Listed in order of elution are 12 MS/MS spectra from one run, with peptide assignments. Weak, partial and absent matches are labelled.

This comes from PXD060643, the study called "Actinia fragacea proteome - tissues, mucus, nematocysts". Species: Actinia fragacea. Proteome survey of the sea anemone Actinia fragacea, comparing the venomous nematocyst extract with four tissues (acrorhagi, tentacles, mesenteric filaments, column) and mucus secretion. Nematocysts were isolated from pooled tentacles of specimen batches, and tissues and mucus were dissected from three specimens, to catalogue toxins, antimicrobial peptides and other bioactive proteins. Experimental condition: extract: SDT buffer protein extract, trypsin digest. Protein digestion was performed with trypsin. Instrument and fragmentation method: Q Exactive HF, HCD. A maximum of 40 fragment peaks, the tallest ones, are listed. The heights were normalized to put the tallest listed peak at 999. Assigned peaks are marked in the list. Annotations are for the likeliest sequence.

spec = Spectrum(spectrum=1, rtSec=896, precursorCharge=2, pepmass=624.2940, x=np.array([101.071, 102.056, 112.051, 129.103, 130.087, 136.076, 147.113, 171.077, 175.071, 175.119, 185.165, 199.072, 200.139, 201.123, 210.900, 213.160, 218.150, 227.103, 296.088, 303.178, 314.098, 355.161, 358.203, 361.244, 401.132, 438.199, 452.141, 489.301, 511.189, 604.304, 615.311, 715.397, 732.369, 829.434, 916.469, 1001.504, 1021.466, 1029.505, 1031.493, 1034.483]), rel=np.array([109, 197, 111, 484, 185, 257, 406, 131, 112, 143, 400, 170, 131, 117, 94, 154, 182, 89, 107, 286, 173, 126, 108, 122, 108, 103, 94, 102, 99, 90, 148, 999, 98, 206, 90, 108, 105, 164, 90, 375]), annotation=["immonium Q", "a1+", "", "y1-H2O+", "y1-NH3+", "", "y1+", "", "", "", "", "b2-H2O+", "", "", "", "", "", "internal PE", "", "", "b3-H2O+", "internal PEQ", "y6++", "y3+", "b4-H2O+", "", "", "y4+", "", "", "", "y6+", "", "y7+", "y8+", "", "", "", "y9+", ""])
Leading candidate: ESN[Deamidated]SNPEQTIK - confident
Molecular formula: C50H82N14O23 | Mass error: +4.6 ppm | Order taken from the database: E1-S2, P6-E7, T9-I10

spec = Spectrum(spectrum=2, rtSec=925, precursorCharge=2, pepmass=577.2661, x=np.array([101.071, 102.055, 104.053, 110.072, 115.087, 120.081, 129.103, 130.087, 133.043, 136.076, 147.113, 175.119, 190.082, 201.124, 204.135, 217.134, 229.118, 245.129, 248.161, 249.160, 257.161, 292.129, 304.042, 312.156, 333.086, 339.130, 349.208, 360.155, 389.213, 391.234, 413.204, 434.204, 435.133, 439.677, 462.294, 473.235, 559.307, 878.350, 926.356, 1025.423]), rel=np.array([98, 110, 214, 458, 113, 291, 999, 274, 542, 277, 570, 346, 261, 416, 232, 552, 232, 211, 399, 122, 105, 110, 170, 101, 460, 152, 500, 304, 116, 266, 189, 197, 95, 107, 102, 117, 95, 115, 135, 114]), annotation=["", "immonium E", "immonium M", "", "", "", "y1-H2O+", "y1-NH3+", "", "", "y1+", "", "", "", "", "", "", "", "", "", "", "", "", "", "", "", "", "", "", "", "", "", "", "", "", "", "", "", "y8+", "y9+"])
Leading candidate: KVDDASEMMK - probable
Molecular formula: C46H80N12O18S2 | Mass error: +1.9 ppm | Order taken from the database: D3-M9

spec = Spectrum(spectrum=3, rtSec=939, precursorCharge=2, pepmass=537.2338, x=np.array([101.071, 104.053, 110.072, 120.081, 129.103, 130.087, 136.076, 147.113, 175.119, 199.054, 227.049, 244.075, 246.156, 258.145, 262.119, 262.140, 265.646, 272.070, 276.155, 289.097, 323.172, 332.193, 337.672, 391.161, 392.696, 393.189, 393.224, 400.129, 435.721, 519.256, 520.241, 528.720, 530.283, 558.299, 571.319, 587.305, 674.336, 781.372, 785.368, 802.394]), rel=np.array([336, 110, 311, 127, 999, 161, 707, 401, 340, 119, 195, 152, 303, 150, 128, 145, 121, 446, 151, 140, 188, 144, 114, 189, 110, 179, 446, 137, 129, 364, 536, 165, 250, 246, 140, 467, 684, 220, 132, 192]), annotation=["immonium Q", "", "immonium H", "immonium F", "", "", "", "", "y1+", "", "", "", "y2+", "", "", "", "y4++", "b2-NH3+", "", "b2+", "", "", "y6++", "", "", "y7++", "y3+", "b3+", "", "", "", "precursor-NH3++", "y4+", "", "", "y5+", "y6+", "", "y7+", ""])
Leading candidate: C[Carbamidomethyl]QQ[Ammonia-loss]SGHFAR - possible; else C[Carbamidomethyl]Q[Ammonia-loss]QSGHFAR - unlikely

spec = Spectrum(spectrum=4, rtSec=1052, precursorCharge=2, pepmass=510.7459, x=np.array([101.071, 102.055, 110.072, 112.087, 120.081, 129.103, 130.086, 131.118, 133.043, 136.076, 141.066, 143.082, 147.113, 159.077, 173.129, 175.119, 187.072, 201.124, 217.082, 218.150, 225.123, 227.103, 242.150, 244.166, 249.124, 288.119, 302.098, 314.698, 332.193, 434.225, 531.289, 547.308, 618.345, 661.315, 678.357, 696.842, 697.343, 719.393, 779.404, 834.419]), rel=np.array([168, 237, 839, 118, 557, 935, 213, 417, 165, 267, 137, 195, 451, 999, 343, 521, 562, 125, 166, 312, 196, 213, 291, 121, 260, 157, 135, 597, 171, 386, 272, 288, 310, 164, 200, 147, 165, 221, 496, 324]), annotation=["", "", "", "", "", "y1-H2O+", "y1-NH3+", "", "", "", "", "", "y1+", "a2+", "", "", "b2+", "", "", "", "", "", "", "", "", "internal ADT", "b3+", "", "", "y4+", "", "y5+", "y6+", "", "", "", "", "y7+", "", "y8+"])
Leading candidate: DADTAISE[Methyl]GK - possible

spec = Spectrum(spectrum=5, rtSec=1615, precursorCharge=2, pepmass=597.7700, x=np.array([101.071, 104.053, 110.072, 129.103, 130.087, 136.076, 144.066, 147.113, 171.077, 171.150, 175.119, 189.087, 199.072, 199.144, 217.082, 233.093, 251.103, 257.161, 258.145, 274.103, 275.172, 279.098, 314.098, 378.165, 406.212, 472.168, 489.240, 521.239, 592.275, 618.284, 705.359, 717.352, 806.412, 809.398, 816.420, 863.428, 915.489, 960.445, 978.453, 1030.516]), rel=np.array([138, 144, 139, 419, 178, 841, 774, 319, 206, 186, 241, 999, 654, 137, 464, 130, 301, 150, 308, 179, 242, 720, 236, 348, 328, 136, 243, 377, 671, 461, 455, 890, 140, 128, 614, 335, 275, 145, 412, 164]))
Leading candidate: no reliable match

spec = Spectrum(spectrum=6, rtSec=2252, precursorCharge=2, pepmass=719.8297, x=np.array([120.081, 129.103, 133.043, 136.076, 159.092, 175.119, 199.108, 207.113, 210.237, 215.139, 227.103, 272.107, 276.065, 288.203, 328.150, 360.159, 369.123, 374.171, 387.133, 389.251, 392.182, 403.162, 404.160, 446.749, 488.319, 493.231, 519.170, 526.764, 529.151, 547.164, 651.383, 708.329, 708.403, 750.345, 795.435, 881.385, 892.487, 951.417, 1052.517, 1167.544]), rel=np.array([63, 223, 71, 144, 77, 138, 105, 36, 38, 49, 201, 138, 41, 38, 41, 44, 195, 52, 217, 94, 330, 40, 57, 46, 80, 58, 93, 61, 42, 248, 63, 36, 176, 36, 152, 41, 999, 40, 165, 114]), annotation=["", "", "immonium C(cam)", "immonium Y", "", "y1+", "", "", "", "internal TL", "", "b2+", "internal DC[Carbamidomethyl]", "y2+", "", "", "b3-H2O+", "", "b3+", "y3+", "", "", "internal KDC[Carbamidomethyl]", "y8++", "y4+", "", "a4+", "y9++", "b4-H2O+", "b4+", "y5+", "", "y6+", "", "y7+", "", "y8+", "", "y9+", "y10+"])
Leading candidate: C[Pyro-carbamidomethyl]KDC[Carbamidomethyl]PSGYVTLR - likely

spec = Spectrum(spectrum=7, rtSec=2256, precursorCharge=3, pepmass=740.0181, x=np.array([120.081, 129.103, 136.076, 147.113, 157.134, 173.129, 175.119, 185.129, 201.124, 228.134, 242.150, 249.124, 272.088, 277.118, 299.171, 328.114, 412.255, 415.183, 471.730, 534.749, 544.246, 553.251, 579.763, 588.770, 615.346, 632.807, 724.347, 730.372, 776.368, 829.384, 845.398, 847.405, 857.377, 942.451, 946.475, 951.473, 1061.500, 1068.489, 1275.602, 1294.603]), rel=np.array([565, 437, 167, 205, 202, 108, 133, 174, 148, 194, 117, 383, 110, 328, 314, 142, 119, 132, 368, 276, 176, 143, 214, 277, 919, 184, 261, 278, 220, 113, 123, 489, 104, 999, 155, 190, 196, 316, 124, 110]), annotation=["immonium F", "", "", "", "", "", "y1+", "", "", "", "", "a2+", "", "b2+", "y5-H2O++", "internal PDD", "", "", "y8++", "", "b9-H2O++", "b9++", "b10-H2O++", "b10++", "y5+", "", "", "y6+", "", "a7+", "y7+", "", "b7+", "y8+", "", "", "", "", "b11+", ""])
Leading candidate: FEEEKGHFTAVPDDPETLR with an M+1 precursor - probable
Molecular formula: C98H145N25O34 | Order taken from the database: F1-E2, E3-H7, F8-T9, P15-L18

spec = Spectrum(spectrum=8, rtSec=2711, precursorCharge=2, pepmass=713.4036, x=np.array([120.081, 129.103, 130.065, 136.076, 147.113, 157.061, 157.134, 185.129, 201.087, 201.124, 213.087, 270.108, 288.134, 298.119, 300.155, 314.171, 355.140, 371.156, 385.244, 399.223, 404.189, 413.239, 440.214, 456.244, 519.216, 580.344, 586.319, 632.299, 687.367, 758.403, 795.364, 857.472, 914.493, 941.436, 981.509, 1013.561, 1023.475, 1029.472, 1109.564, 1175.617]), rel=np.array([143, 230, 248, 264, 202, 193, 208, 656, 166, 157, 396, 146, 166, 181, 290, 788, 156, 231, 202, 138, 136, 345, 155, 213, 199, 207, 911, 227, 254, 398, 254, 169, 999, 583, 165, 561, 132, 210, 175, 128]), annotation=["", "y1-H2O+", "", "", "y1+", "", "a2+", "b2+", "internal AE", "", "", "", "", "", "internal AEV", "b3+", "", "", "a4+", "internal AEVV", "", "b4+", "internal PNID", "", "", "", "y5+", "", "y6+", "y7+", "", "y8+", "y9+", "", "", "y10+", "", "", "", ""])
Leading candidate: IAEVVGVATPNIDK - confident
Molecular formula: C63H108N16O21 | Mass error: +3.6 ppm | Order taken from the database: I1-A2, P10-D13

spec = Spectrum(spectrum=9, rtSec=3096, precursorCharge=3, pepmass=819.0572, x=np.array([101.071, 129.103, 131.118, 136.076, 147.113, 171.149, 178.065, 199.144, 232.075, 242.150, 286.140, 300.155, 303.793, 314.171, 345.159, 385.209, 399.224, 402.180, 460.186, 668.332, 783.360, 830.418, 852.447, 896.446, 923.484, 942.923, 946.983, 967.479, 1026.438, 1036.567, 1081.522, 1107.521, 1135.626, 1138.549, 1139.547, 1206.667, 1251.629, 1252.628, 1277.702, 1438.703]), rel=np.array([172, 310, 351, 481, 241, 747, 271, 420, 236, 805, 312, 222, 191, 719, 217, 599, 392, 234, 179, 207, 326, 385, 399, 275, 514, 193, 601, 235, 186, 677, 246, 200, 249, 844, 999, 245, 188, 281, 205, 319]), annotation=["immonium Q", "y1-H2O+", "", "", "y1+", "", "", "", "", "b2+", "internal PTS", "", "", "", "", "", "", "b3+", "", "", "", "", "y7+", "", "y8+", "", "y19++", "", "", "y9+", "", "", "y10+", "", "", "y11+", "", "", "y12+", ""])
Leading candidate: LQC[Carbamidomethyl]C[Carbamidomethyl]PTSDGSAAAVLASEDFVKK with an M+1 precursor - probable
Molecular formula: C103H168N28O37S2 | Order taken from the database: L1-Q2, P5-A11, S17-K22

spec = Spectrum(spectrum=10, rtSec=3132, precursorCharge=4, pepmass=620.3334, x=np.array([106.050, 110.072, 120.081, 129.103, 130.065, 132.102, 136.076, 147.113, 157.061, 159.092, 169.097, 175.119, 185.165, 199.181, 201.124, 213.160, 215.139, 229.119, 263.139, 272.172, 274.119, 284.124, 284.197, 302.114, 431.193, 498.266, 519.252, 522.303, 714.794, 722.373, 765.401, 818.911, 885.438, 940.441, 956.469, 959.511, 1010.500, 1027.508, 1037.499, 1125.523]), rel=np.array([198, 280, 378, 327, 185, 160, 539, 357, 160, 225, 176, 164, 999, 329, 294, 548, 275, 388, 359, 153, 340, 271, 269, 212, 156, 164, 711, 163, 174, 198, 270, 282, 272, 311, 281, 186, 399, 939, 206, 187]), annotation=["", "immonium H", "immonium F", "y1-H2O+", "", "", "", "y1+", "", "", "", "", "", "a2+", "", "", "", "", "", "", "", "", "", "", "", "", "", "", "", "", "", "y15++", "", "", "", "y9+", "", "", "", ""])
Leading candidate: LIPADFLAPVETHNPVGEGVHHK with an M+1 precursor - possible

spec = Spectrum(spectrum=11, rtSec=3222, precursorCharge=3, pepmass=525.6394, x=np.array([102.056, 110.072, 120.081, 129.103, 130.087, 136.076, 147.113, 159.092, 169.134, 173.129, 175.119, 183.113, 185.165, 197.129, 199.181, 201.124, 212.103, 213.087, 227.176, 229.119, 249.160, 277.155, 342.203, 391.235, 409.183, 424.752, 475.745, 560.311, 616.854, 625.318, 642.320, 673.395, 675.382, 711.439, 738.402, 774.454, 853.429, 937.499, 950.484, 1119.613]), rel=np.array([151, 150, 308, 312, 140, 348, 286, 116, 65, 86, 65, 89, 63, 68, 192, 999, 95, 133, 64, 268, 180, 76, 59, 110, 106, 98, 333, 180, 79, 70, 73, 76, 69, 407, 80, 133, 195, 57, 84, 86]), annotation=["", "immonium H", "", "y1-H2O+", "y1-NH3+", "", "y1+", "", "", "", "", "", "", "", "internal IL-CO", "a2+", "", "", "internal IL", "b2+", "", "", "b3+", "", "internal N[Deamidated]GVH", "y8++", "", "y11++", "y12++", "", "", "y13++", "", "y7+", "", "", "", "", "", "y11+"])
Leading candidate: DILIN[Deamidated]GVHPPAVTVK with an M+1 precursor - likely

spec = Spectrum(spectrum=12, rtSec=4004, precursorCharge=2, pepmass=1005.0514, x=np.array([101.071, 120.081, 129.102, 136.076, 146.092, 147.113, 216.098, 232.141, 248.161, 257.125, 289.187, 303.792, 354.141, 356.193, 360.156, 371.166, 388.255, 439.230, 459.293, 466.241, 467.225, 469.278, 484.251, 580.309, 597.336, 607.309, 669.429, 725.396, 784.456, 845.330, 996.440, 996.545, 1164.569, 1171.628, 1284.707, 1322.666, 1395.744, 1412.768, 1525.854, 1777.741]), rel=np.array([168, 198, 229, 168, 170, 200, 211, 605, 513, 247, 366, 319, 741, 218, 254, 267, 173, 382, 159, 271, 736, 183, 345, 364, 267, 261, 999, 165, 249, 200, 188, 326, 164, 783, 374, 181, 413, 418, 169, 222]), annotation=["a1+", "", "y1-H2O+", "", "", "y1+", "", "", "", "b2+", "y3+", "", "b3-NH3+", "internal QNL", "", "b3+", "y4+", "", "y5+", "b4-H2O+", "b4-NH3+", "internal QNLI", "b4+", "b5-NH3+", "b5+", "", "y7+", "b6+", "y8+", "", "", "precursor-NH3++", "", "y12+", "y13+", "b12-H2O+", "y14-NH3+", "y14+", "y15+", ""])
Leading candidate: QQNLIQISSNVDPLAVAAK - confident
Molecular formula: C87H149N25O29 | Mass error: -3.5 ppm | Order taken from the database: S8-V11, P13-L14